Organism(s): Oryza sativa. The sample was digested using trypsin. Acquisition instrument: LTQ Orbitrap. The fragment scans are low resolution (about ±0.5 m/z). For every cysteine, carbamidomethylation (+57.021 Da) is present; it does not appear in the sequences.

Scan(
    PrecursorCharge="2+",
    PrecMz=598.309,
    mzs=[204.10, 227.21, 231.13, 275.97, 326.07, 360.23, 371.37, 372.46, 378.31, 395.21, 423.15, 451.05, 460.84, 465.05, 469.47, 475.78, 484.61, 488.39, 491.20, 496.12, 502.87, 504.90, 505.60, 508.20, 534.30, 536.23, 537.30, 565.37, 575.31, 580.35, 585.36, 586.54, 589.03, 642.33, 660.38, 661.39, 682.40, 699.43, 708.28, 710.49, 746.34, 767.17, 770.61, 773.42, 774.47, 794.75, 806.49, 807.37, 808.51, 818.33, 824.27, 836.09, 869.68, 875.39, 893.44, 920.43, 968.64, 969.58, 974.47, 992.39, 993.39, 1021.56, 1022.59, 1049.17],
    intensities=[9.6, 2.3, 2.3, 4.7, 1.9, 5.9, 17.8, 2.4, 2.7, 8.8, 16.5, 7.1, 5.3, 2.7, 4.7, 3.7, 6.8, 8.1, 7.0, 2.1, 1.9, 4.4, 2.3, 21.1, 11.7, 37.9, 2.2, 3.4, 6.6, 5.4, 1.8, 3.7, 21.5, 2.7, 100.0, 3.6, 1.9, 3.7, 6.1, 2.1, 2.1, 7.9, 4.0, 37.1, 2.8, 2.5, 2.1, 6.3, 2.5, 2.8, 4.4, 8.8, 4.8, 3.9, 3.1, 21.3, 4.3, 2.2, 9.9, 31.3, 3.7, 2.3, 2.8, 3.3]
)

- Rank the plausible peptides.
  1) AGFFIGDGAGVGK, probability 99%

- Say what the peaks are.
  660.38 y8
536.23 b5
773.42 y9
992.39 b11
589.03 precursor-H2O^2+
920.43 y10
508.20 a5
423.15 b4
534.30 y11^2+
974.47 b11-H2O
204.10 y2
395.21 a4
488.39 y6
575.31 b6-H2O
708.28 b7
360.23 y4
875.39 b10-H2O
993.39 b11 iso1
661.39 y8 iso1
893.44 b10
818.33 b9-H2O
774.47 y9 iso1
642.33 y8-H2O
537.30 b5 iso1

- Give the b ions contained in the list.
  b4, b5, b7, b10 and b11.

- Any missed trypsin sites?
  The peptide contains none.